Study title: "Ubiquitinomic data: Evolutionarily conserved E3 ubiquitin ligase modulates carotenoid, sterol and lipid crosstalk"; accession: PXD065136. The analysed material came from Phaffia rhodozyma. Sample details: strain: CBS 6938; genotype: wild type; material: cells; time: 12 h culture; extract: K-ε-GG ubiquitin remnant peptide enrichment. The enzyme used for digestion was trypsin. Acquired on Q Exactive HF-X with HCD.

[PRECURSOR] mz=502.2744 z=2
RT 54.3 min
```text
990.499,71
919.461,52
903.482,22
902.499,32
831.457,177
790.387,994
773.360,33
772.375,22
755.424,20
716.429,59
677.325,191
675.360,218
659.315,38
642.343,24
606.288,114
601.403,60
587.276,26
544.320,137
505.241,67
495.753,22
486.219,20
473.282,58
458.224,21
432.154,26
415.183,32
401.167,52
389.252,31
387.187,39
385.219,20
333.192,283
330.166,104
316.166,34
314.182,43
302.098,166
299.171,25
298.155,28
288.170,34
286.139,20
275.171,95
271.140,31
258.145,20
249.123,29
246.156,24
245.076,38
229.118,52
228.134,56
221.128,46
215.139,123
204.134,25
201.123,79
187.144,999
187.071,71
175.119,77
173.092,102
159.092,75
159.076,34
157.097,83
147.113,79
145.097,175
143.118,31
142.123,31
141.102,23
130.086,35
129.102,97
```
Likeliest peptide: TADDVLTIR
Estimated confidence: good
Modified residues: none
Calculated monoisotopic mass: 1002.5346 Da
Share of listed intensity explained: 12%
Bond coverage: 6 of 8
Protein match: Pyruvate kinase (A0A0F7SM74)
Position in protein: 231-239
Organism: Phaffia rhodozyma
Observed mass: 1002.534 Da
Residues whose order the peaks leave open: V5-L6, T7-I8
Fragment annotation:
175.119 → y1+
389.252 → y3+
601.403 → y5+
716.429 → y6+
831.457 → y7+
902.499 → y8+
173.092 → b2+
145.097 → a2+
Likely interfering peptide: TIDMANIAR/2 at m/z 502.76, with b2+ 215.139, y2+ 246.156, b3+ 330.166, y4+ 473.282, y5+ 544.320, y6+ 675.360, y7+ 790.387